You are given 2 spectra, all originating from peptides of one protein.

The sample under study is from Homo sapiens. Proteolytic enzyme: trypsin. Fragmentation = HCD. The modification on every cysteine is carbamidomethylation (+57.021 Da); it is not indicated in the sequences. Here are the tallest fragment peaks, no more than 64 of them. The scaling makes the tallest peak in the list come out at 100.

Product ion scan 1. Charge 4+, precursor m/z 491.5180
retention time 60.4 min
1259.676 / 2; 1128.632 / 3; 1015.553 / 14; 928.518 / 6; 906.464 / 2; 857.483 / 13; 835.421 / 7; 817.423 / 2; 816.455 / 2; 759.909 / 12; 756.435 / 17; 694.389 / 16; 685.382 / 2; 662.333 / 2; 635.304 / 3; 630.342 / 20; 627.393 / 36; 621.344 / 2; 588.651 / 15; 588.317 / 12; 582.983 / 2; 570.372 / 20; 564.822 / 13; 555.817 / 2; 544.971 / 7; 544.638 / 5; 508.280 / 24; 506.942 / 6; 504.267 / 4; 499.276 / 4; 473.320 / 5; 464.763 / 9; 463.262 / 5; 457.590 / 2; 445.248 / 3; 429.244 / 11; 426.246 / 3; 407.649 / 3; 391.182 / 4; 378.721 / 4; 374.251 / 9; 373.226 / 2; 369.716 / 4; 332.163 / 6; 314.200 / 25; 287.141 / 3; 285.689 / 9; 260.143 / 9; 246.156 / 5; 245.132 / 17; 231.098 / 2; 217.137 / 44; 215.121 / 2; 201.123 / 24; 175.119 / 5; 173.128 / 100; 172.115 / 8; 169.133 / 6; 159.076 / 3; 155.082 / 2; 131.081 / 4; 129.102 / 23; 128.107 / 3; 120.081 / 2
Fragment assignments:
y1 +R: 175.119
y2 +A: 246.156
y3 +K: 374.251
y4 +V: 473.320
y5 +P: 570.372
y5^2: 285.689
y6 +G: 627.393
y6^2: 314.200
y7 +E: 756.435
y7^2: 378.721
y8 +T: 857.483
y8^2: 429.244
y9 +A: 928.518
y9^2: 464.763
y10 +S: 1015.553
y10^2: 508.280
y11 +I: 1128.632
y11^2: 564.822
y12 +M: 1259.676
y12^2: 630.342
y13^2 +K: 694.389
y13^3: 463.262
y14^2 +M: 759.909
y14^3: 506.942
y15^2 +I: 816.455
y15^3: 544.638
y16^3 +M: 588.317
b2 +SL: 201.123
b3 +M: 332.163
b4 +I: 445.248
b7 +MKM: 835.421
y7-H2O^2: 369.716
y10-H2O^2: 499.276
y11-H2O^2: 555.817
y13-H2O^2: 685.382
a2: 173.128
internal-SA-CO: 131.081
internal-GP: 155.082
internal-SA: 159.076
internal-LM-CO: 217.137
internal-TE: 231.098
internal-LM: 245.132
internal-MK: 260.143
internal-IMK: 373.226
internal-MKM: 391.182
internal-MIMK: 504.267
y15^3+i: 544.971
y16^3+i: 588.651
Candidate: SLMIMKMISATEGPVKAR
Assignment confidence: 0.99

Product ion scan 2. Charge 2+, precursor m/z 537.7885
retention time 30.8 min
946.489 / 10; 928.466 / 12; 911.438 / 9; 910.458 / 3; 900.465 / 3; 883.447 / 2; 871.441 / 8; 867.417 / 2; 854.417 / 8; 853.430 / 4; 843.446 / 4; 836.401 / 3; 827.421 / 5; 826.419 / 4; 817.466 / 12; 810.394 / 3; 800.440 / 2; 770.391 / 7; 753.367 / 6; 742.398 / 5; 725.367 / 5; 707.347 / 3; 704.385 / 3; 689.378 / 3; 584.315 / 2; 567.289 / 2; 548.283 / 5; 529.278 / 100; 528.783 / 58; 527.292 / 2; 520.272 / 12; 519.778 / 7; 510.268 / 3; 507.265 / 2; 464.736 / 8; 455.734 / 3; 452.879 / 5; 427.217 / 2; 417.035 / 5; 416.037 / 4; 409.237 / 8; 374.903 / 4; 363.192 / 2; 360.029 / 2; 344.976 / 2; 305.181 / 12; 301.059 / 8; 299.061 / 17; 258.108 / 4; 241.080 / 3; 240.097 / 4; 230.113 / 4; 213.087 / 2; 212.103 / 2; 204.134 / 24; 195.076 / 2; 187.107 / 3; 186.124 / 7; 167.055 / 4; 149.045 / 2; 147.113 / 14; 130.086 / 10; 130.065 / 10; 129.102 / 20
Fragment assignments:
y1 +K: 147.113
y2 +G: 204.134
y3 +T: 305.181
y5 +GW: 548.283
y6 +R: 704.385
y7 +L: 817.466
y7^2: 409.237
b2 +QE: 258.108
b4 +LR: 527.292
b5 +G: 584.315
b6 +W: 770.391
b7 +T: 871.441
b8 +G: 928.466
b8^2: 464.736
y1-H2O: 129.102
y1-NH3: 130.086
y2-H2O: 186.124
y2-NH3: 187.107
y7-NH3: 800.440
b2-H2O: 240.097
b2-NH3: 241.080
b4-NH3: 510.268
b5-NH3: 567.289
b6-NH3: 753.367
b7-H2O: 853.430
b7-NH3: 854.417
b7-H2O^2: 427.217
b8-H2O: 910.458
b8-NH3: 911.438
b8-H2O^2: 455.734
a2: 230.113
a6: 742.398
a7: 843.446
a8: 900.465
prec-H2O^2: 528.783
prec-NH3^2: 529.278
Candidate: QELRGWTGK
Assignment confidence: 0.99

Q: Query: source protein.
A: MTOR-associated protein MEAK7 (MEAK7, Q6P9B6).

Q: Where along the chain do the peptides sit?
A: SLMIMKMISATEGPVKAR (107-124), QELRGWTGK (145-153).

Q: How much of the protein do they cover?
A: 27 of 456 residues covered (6%).